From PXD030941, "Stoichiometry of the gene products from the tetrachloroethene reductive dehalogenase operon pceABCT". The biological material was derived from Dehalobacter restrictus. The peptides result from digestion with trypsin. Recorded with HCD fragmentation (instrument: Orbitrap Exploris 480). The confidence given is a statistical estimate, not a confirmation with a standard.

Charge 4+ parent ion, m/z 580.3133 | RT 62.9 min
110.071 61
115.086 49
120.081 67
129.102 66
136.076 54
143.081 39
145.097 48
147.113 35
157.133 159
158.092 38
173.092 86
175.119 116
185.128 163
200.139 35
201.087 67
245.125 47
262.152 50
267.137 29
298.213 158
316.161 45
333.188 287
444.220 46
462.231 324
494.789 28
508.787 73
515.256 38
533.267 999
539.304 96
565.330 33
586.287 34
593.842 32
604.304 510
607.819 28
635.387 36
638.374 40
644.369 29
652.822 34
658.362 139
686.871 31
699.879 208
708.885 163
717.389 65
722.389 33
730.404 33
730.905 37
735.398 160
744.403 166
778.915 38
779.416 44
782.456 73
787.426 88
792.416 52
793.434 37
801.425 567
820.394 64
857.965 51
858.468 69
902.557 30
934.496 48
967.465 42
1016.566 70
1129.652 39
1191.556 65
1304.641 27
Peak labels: 175.12 = y1+ | 262.15 = y2+ | 333.19 = y3+ | 462.23 = y4+ | 533.27 = y5+ | 267.14 = y5++ | 604.30 = y6+ | 717.39 = y7+ | 185.13 = b2+ | 298.21 = b3+ | 635.39 = b6+ | 782.46 = b7+ | 1016.57 = b9+ | 508.79 = b9++ | 1129.65 = b10+ | 565.33 = b10++ | 593.84 = b11++ | 658.36 = b12++ | 708.89 = b13++ | 744.40 = b14++ | 801.43 = b15++ | 857.97 = b16++ | 158.09 = y1-NH3+ | 245.13 = y2-NH3+ | 316.16 = y3-NH3+ | 444.22 = y4-H2O+ | 515.26 = y5-H2O+ | 699.88 = b13-H2O++ | 735.40 = b14-H2O++ | 792.42 = b15-H2O++ | 157.13 = a2+ | 115.09 = internal AA-CO | 143.08 = internal AA | 145.10 = internal TA-CO | 173.09 = internal TA | 201.09 = internal AE | 110.07 = imm H | 120.08 = imm F | 858.47 = b16++ 13C
Potential peptides:
1) ALLLSHFPHIGETANLAAEASR [99%]
Modified residues: none
Calculated mass: 2317.2179 Da
Bonds covered: 17 of 21
Source protein: MBL fold metallo-hydrolase (GQ588_08955, A0A857DJT1)
Position in protein: 205-226
Protein's organism: Dehalobacter restrictus
Stretches of unproven order: A1-L2, L4-H6, P8-H9